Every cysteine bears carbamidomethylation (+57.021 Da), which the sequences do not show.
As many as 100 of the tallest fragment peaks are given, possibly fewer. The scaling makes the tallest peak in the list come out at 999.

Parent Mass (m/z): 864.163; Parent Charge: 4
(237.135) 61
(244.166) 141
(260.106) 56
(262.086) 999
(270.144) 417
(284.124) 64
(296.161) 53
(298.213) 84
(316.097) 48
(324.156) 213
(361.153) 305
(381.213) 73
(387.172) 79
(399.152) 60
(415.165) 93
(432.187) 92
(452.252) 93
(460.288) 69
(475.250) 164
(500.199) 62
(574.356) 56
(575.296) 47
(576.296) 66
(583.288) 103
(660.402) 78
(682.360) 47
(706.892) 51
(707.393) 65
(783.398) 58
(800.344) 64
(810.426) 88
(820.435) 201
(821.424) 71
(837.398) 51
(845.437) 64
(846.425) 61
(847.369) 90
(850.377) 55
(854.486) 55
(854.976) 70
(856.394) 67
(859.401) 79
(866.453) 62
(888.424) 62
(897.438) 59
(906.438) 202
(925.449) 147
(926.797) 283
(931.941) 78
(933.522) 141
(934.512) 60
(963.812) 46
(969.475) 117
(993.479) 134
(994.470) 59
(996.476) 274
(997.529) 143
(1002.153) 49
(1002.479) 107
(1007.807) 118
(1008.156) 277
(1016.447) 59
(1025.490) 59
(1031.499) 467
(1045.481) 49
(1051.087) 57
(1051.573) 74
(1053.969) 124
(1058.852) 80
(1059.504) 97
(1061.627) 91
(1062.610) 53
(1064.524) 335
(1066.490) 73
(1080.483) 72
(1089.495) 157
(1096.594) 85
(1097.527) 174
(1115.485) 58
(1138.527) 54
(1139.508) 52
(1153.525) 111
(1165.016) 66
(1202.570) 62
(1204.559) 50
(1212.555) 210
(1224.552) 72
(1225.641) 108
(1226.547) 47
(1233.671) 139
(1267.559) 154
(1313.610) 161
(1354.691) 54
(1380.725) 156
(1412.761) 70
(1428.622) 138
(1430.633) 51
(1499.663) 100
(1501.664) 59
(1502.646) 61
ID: TCVADESAENCDK(+42.05)SLHTLFGDKLCTVATLR, 0.35
Fragment annotation:
| m/z | ion |
|---|---|
| 460.29 | y4 |
| 660.40 | y6 |
| 820.44 | y7 |
| 933.52 | y8 |
| 1233.67 | y11 |
| 1380.73 | y12 |
| 866.45 | y15²⁺ |
| 926.80 | y24³⁺ |
| 1008.16 | y26³⁺ |
| 262.09 | b2 |
| 361.15 | b3 |
| 432.19 | b4 |
| 1139.51 | b20²⁺ |
| 682.36 | y12-NH3²⁺ |

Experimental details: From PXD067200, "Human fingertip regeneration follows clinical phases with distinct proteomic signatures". The biological source of the sample is Homo sapiens. Sample details: material: wound fluid; clinical group: fingertip amputation wound; treatment: silicone finger cap. Cleavage enzyme: trypsin. The measurements were made on Q Exactive HF.